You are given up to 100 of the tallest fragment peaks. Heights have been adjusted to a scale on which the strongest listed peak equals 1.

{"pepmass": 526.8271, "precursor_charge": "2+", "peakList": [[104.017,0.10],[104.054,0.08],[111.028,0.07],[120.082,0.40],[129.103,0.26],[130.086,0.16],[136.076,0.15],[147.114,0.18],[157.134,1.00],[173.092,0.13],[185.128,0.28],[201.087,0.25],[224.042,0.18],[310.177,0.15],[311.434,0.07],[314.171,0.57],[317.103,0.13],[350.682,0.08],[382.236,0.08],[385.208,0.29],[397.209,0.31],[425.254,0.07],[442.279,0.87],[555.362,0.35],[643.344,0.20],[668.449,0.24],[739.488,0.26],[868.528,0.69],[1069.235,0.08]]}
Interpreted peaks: no ion series assigned
Peptide matches: unassigned
Neutral mass: 1051.640 Da

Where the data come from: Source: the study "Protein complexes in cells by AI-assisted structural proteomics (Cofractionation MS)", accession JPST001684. Biological source: Bacillus subtilis subsp. subtilis str. 168. The sample: strain: 168. The protease here was trypsin. Which instrument? Q Exactive.